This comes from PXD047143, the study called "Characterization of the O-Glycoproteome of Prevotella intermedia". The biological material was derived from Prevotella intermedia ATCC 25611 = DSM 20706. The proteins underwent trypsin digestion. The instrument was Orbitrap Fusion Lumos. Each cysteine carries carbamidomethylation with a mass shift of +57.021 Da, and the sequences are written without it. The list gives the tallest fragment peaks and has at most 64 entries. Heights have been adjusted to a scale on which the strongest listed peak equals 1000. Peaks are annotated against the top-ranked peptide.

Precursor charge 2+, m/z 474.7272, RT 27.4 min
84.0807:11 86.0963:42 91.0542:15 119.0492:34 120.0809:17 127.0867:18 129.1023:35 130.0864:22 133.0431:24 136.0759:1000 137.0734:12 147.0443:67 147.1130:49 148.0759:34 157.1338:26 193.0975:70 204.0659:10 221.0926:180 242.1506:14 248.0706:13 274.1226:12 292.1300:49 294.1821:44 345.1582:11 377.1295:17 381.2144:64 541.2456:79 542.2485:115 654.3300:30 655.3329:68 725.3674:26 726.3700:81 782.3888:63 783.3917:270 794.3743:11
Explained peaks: y1 +K at 147.11, y6 at 794.37, y1-H2O at 129.10, y1-NH3 at 130.09, b2-H2O at 137.07, a2 at 127.09, immonium K-NH3 at 84.08, immonium F at 120.08, immonium Y at 136.08
Proposed sequence: GPSSYFYK (prob. 90%)
Modifications: none
Molecular formula: C46H61N9O13
Monoisotopic mass: 947.4389 Da
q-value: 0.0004
Precursor neutral mass: 947.440 Da
Residues whose order the peaks leave open: G1-P2, S3-Y7
Looks chimeric with: YGAICSFK/2 at m/z 473.23, with b2 at 221.09, b3 at 292.13, y2 at 294.18, y3 at 381.21, y4 at 541.25, y5 at 654.33, y6 at 725.37, y7 at 782.39